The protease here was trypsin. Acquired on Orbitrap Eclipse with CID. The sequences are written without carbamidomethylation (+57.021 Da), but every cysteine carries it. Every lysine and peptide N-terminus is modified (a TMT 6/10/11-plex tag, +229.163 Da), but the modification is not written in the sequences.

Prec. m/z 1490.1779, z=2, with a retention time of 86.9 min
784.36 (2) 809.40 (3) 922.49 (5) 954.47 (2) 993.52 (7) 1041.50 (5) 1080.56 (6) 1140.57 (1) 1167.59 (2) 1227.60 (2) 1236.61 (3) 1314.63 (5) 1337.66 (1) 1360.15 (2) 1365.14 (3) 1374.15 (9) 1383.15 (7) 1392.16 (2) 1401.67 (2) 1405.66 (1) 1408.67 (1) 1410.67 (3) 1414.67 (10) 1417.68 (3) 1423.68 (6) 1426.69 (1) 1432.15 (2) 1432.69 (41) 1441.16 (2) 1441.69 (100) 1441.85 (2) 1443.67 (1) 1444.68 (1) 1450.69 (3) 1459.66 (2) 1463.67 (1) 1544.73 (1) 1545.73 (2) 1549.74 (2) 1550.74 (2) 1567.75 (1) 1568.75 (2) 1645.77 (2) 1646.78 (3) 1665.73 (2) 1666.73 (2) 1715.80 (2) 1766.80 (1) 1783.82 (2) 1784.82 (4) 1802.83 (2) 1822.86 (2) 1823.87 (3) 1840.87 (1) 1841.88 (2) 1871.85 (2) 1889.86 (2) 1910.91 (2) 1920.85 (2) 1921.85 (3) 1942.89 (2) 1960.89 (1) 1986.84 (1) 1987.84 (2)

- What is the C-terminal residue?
  Valine, written V.

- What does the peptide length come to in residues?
  It has 26 residues.

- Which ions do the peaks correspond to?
  y7 at 784.36, b5 at 809.40, b6 at 922.49, y9 at 954.47, b7 at 993.52, y10 at 1041.50, b8 at 1080.56, y11 at 1140.57, b9 at 1167.59, y12 at 1227.60, b10-H3PO4 at 1236.61, y13 at 1314.63, b11-H3PO4 at 1337.66, y14 at 1443.67, y14 iso1 at 1444.68, y15 at 1544.73, y15 iso1 at 1545.73, b13-H3PO4 at 1567.75, b13-H3PO4 iso1 at 1568.75, y16 at 1645.77, y16 iso1 at 1646.78, b13 at 1665.73, b13 iso1 at 1666.73, b16-H3PO4 at 1840.87, b16-H3PO4 iso1 at 1841.88, b16-H2O at 1920.85, b16-H2O iso1 at 1921.85, y19 at 1986.84, y19 iso1 at 1987.84

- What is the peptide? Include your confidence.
  YNTSNLASSS[+79.9663]TTESSVSGLNTNEAHV (0.90)

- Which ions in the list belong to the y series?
  y7, y9, y10, y11, y12, y13, y14, y15, y16 and y19.

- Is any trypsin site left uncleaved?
  Count: 0.

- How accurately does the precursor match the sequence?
  Theoretical m/z = 1490.1745, thus error = +2.3 ppm.

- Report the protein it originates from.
  Uncharacterized protein (PF3D7_0702500, Q8IC42), residues 228 to 253.